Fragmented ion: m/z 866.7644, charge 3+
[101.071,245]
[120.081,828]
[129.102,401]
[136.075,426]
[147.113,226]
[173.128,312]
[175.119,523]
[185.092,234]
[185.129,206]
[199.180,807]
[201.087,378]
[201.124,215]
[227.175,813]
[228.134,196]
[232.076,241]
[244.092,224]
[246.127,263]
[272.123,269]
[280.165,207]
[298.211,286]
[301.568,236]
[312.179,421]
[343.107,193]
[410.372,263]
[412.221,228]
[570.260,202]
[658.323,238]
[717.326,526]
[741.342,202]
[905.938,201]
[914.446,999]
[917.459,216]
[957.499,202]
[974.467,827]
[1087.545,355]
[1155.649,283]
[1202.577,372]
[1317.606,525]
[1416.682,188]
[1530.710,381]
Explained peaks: y1 at 175.119, y2 at 312.179, y4 at 570.260, y5 at 717.326, y7 at 917.459, y8 at 974.467, y9 at 1087.545, y10 at 1202.577, y11 at 1317.606, y12 at 1416.682, y13 at 1530.710, y16++ at 914.446, b2 at 227.175, b3 at 298.211, b6 at 658.323, y16-NH3++ at 905.938, a2 at 199.180, internal SI-CO at 173.128, internal PS at 185.092, internal LA at 185.129, internal AE at 201.087, internal SI at 201.124, internal IN at 228.134, internal AC[Carbamidomethyl] at 232.076, internal AEA at 272.123, internal PSIN at 412.221, imm(F) at 120.081
Rank 1: LLAEAC[Carbamidomethyl]IPSINVDDLGSIFEEHR
Reliability: confident
Modified residues: carbamidomethylation on C6
Elemental formula: C113H180N30O38S
Theoretical neutral mass: 2597.2796 Da
Mass error: -3.1 ppm
Matched intensity: 77%
Bond coverage: 15 of 22
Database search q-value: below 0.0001
Source protein: Hydrocephalus-inducing protein (DPMN_180038, A0A9D4EHC2)
Measured neutral mass: 2597.271 Da

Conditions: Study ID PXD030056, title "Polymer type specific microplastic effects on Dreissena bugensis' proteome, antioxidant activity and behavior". Organism: Dreissena rostriformis bugensis. Sample conditions: material: digestive gland. The peptides come from proteins digested with trypsin. Source instrument: Q Exactive HF-X.